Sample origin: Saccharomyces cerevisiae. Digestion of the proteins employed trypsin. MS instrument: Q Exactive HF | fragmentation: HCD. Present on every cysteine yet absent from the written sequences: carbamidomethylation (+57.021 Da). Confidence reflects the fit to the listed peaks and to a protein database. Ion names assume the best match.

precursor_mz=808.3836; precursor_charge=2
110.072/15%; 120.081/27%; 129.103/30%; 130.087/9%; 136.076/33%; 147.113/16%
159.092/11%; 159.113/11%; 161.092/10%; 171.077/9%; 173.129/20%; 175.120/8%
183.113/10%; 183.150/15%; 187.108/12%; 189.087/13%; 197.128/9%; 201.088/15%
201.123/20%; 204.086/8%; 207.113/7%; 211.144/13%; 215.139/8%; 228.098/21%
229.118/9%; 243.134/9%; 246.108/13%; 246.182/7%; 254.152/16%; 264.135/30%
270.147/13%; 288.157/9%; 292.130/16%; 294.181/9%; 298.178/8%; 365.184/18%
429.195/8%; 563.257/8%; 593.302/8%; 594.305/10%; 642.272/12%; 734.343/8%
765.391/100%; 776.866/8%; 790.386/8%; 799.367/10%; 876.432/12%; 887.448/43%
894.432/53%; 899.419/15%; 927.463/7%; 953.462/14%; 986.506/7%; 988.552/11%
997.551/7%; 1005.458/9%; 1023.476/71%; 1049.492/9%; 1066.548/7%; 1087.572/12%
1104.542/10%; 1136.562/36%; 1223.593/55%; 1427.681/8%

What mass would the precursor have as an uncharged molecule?
Applying (m/z − 1.00728) × 2 yields 1614.753 Da.

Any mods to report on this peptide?
No modifications to list.

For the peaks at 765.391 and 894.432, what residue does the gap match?
gap=129.041; residue=glutamate (E); residue mass=129.043

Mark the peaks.
y1 175.120; y7 765.391; y8 894.432; y9 1023.476; y10 1136.562; y11 1223.593; y13 1427.681; b2 189.087; b3 246.108; y9-H2O 1005.458; b2-H2O 171.077; b3-H2O 228.098; a2 161.092; SL-CO internal 173.129; SL-H2O internal 183.113; SL internal 201.123; LE-CO internal 215.139; LE internal 243.134; SGF internal 292.130; immonium F 120.081

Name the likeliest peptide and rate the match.
TSGFSLEEPTSFASR
Chance of being right: 99%

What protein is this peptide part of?
ATP-dependent molecular chaperone HSC82 (HSC82, P15108), residues 649 to 663.

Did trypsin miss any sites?
Zero.

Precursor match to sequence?
The deviation from the calculated m/z of 808.3836 is +0.1 ppm.

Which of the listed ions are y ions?
y1, y7, y8, y9, y10, y11 and y13.